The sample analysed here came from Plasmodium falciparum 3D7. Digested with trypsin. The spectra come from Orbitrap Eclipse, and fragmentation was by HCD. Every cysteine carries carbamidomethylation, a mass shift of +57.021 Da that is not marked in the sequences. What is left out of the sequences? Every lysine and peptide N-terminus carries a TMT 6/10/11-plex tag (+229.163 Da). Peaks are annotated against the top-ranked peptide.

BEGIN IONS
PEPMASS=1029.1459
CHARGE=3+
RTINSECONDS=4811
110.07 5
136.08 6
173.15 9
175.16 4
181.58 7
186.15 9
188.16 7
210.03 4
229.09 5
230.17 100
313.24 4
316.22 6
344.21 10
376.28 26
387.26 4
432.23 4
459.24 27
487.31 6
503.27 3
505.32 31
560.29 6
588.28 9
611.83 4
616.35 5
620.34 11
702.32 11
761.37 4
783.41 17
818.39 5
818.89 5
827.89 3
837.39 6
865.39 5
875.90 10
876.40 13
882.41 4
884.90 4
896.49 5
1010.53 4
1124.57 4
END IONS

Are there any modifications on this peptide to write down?
Yes, it has phosphorylation on S8.

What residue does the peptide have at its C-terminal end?
Residue: lysine (K).

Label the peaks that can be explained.
376.28  y1 +K
505.32  y2 +E
620.34  y3 +D
783.41  y4 +Y
896.49  y5 +I
1010.53  y6 +N
1124.57  y7 +N
876.40  y17^3
344.21  b1 +N
459.24  b2 +D
588.28  b3 +E
702.32  b4 +N
865.39  b5 +Y
611.83  b6^2 +K
487.31  y2-18
818.39  b10-98^2
875.90  b11-98^2
316.22  a1
560.29  a3
837.39  a5
229.09  NN internal
136.08  immonium Y
230.17  tag ion
818.89  b10-98^2 iso1

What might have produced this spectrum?
- NDENYKNS(ph)DDDINNIYDEK (99%)